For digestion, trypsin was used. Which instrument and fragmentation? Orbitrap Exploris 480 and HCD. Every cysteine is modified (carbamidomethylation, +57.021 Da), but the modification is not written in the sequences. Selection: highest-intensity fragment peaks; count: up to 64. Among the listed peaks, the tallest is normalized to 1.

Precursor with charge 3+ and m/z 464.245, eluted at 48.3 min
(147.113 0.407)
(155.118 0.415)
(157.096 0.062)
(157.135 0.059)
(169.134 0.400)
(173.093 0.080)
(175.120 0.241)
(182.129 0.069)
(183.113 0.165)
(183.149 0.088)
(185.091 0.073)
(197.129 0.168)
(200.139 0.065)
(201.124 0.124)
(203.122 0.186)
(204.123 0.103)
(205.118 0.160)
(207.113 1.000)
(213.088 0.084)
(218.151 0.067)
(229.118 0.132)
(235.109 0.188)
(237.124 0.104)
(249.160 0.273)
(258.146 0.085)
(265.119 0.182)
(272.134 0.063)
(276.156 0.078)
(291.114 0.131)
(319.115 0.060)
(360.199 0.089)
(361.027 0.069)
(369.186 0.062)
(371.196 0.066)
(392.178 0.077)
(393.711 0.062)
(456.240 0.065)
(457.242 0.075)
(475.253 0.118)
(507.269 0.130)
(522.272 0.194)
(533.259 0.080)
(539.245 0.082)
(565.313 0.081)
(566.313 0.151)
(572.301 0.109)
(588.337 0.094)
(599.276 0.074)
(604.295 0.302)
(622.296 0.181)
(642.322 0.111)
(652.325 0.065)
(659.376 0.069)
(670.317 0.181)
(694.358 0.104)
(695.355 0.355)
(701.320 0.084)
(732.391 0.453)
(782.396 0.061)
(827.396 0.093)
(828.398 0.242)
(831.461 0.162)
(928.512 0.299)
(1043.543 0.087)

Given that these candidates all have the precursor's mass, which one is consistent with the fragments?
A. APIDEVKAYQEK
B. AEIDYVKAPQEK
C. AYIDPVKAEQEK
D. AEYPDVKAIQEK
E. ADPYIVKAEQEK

C, that is, AYIDPVKAEQEK.

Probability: 99%
Matched peaks:
| m/z | ion |
|---|---|
| 207.11 | a2 |
| 732.39 | y6 |
| 147.11 | y1 |
| 604.30 | y5 |
| 928.51 | y8 |
| 522.27 | y9(2+) |
| 235.11 | b2 |
| 831.46 | y7 |
| 1043.54 | y9 |
| 258.15 | y2-H2O |
| 533.26 | y4 |
| 276.16 | y2 |
| 457.24 | KAEQ internal |